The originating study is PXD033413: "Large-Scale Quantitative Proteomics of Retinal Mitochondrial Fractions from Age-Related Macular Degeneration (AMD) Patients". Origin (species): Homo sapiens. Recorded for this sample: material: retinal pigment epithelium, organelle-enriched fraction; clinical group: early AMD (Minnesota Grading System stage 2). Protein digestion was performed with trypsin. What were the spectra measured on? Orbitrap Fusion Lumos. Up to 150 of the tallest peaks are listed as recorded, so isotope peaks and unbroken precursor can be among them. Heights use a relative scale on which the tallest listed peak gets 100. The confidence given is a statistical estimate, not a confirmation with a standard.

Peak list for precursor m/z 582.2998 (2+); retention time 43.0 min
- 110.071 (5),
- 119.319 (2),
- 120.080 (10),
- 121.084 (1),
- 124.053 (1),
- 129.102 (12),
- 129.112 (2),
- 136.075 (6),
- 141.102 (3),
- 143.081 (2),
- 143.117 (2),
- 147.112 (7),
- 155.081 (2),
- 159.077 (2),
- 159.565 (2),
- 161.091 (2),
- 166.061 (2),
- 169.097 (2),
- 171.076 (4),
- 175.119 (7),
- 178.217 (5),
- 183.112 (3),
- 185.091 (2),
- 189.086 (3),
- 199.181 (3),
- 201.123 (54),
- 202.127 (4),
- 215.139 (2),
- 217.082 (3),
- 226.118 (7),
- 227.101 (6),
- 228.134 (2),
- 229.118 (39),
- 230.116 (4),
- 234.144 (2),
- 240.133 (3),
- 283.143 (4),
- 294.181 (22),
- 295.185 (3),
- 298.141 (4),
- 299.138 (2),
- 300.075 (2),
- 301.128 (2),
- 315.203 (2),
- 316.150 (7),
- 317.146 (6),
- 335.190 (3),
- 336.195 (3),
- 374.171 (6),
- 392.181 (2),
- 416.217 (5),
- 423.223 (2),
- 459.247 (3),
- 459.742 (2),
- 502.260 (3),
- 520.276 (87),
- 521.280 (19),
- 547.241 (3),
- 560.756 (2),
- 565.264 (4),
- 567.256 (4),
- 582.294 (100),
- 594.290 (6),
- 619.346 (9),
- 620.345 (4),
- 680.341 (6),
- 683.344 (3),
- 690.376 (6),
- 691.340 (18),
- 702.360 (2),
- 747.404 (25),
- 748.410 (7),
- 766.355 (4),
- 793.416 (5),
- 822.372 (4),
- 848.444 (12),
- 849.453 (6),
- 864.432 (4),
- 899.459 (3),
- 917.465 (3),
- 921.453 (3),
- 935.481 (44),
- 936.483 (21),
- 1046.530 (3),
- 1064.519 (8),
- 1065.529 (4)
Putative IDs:
  VESTGAVPEFK - very high
PTMs: none | Molecular formula: C52H82N12O18 | Explained intensity: 63% | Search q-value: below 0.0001 | From protein: Hydroxysteroid dehydrogenase-like protein 2 (HSDL2, Q6YN16) | Residues: 285-295 | Species: Homo sapiens | Order not fixed by the main ion series: none
Peak annotations: 147.112 (y1), 294.181 (y2), 423.223 (y3), 520.276 (y4), 619.346 (y5), 690.376 (y6), 747.404 (y7), 848.444 (y8), 935.481 (y9), 1064.519 (y10), 229.118 (b2), 316.150 (b3), 129.102 (y1-H2O), 502.260 (y4-H2O), 416.217 (y8-NH3++), 917.465 (y9-H2O), 298.141 (b3-H2O), 201.123 (a2), 159.077 (int(TG)), 161.091 (int(ST-CO)), 171.076 (int(ST-H2O)), 189.086 (int(ST)), 217.082 (int(ES)), 227.101 (int(PE)), 228.134 (int(GAV)), 317.146 (int(STGA)), 374.171 (int(PEF)), 120.080 (imm(F)), 121.084 (imm(F) M+1), 202.127 (a2 M+1), 295.185 (y2 M+1), 521.280 (y4 M+1), 620.345 (y5 M+1), 748.410 (y7 M+1), 849.453 (y8 M+1), 936.483 (y9 M+1), 1065.529 (y10 M+1)